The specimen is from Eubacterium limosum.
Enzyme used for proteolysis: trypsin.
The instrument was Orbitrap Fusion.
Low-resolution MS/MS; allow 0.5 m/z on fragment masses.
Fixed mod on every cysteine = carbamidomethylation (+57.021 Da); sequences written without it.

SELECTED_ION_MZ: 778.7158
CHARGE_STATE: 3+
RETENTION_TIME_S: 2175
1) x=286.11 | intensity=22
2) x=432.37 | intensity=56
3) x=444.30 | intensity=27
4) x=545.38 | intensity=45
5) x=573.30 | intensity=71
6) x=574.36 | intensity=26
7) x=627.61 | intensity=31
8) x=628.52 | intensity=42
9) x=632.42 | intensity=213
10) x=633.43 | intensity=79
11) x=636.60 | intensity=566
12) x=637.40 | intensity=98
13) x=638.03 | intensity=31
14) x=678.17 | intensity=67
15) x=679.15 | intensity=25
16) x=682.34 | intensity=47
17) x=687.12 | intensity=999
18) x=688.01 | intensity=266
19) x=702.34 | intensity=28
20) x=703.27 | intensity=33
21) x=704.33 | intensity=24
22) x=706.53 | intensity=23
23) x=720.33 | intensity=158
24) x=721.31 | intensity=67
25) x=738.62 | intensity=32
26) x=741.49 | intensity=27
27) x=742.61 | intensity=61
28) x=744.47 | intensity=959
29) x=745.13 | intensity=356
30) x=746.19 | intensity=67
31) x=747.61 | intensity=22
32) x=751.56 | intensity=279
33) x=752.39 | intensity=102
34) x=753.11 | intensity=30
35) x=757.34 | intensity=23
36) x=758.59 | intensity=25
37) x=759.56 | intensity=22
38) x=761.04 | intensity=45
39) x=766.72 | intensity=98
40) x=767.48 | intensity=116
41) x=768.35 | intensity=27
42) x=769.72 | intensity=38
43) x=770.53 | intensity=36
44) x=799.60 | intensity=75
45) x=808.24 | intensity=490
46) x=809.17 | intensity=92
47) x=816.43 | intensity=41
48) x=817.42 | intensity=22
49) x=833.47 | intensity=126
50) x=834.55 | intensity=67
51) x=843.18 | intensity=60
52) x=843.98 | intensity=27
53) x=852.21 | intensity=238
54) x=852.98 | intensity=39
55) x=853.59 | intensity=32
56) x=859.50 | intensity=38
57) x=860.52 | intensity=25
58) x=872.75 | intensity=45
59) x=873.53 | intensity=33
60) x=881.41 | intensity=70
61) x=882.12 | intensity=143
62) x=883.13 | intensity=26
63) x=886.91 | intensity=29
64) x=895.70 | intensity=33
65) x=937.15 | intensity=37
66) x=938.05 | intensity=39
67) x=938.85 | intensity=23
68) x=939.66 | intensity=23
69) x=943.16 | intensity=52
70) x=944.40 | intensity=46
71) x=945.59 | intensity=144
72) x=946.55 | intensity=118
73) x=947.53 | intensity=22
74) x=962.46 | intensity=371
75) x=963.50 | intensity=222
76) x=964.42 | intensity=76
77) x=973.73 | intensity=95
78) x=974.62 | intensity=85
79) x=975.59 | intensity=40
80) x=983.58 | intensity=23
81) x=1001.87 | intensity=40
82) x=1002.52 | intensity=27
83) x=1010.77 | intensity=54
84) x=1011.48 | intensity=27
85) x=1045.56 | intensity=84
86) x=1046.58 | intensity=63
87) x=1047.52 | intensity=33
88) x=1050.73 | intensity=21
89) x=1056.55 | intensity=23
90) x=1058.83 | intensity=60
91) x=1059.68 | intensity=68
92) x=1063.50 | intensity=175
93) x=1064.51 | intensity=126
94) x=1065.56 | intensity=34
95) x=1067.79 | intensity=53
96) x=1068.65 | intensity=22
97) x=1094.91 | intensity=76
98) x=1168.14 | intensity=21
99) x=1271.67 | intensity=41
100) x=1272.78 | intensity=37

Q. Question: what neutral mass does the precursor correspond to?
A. 2333.126 Da; that is (m/z − 1.00728) times 3.

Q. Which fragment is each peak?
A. {"b4+": 444.30, "y5+": 545.38, "b5+": 573.30, "b5+ iso1": 574.36, "y6+": 632.42, "y6+ iso1": 633.43, "y12++": 636.60, "y13++": 687.12, "b6-H2O+": 702.34, "b6-NH3+": 703.27, "b6+": 720.33, "b6+ iso1": 721.31, "y14++": 751.56, "y15++": 808.24, "b7-NH3+": 816.43, "b7-NH3+ iso1": 817.42, "b7+": 833.47, "b7+ iso1": 834.55, "b15++": 852.21, "y8+": 859.50, "y8+ iso1": 860.52, "y16++": 881.41, "b8+": 962.46, "b8+ iso1": 963.50, "y10+": 1045.56, "b9+": 1063.50, "b9+ iso1": 1064.51, "y12+": 1271.67, "y12+ iso1": 1272.78}

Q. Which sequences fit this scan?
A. SNLEEFLETPEADNLSLDVAK, probability 99%

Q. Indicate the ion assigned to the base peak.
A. Ion y13++ is the peak at m/z 687.12: the last 13 residues (TPEADNLSLDVAK), charge 2+.

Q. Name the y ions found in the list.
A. y5, y6, y8, y10, y12, y13, y14, y15 and y16.

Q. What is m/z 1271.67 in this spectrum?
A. That peak, m/z 1271.67, is y12+: the last 12 residues (PEADNLSLDVAK), charge 1+.

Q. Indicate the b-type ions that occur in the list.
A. b4, b5, b6, b7, b8, b9 and b15.